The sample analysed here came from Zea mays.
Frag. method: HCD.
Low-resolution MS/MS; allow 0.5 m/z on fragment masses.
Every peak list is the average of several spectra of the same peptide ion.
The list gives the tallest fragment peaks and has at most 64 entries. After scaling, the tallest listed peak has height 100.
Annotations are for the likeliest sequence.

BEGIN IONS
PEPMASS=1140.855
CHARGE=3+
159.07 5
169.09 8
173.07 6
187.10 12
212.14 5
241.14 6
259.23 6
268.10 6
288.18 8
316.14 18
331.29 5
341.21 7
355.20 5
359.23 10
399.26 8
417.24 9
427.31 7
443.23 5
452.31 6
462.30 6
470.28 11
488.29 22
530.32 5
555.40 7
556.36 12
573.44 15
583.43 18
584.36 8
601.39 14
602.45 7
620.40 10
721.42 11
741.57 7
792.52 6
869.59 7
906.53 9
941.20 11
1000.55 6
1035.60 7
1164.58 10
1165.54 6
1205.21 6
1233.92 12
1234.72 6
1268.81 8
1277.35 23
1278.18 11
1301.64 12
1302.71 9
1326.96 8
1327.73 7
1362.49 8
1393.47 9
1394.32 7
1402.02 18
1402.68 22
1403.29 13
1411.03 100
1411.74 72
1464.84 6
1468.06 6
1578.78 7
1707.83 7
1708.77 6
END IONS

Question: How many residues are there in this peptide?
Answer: Peptide length = 32 residues.

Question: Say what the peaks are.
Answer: 462.30 is y4+ | 620.40 is y6+ | 721.42 is y7+ | 792.52 is y8+ | 906.53 is y9+ | 1035.60 is y10+ | 1164.58 is y11+ | 1301.64 is y12+ | 1464.84 is y13+ | 1578.78 is y14+ | 1707.83 is y15+ | 1205.21 is y21++ | 1233.92 is y22++ | 1277.35 is y23++ | 1326.96 is y24++ | 1362.49 is y25++ | 1411.03 is y26++ | 941.20 is y26+++ | 173.07 is b2+ | 359.23 is b4+ | 488.29 is b5+ | 601.39 is b6+ | 212.14 is b3-H2O+ | 341.21 is b4-H2O+ | 470.28 is b5-H2O+ | 331.29 is a4+ | 573.44 is a6+ | 1165.54 is y11+ 13C | 1302.71 is y12+ 13C | 1708.77 is y15+ 13C

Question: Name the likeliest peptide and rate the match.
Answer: {"ATGEEIPAVSGSIEQMIENYHEENATGTSNNK": "very strong"}

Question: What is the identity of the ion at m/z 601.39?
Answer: The ion b6+ gives the peak at m/z 601.39; it corresponds to the first 6 residues (ATGEEI), charge 1+.

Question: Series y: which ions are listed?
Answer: y4, y6, y7, y8, y9, y10, y11, y12, y13, y14, y15, y21, y22, y23, y24, y25 and y26.